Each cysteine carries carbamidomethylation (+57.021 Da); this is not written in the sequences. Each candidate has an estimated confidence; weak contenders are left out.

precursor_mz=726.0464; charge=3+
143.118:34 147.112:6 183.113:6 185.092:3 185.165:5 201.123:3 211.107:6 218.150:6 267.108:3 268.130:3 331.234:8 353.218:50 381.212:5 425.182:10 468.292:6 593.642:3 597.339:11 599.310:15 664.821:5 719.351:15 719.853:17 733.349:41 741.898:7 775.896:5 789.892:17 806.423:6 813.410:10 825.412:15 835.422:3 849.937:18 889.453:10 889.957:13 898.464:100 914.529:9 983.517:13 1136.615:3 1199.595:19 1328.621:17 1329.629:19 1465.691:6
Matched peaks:
| m/z | ion |
|---|---|
| 147.112 | y1 |
| 218.150 | y2 |
| 331.234 | y3 |
| 468.292 | y4 |
| 597.339 | y5 |
| 813.410 | y7 |
| 983.517 | y9 |
| 741.898 | y13++ |
| 806.423 | y14++ |
| 849.937 | y15++ |
| 898.464 | y16++ |
| 211.107 | b2 |
| 268.130 | b3 |
| 381.212 | b4 |
| 201.123 | y2-NH3 |
| 889.453 | y16-H2O++ |
| 889.957 | y16-NH3++ |
| 183.113 | a2 |
| 353.218 | a4 |
| 185.092 | int PS |
| 267.108 | int EH |
Peptide call: (-17.03)-QVGIPSELRTEGLTDEHIAK (confidence 99%)
PTMs: cyclisation to pyroglutamate on the N-terminus
Calculated mass: 2175.1172 Da
Precursor mass error: +0.1 ppm
Bond coverage: 13 of 19
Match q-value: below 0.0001
Protein: Small ribosomal subunit protein uS13 (rpsM, Q6MJ33)
Taxon: Bdellovibrio bacteriovorus
Residues the ladder does not order: Q1-V2, L8-E11, G12-L13, T14-D15

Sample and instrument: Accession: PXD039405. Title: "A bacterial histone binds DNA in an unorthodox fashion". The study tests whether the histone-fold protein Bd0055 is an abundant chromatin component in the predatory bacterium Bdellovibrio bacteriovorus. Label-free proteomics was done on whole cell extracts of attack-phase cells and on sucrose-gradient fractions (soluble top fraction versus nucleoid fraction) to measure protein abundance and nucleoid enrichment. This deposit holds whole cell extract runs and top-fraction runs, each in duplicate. Experimental condition: organism: Bdellovibrio bacteriovorus; material: cells; extract: whole cell extract; method: Q Exactive, HCD, 120 min gradient. Protease for the digest: trypsin. The fragments were produced by HCD.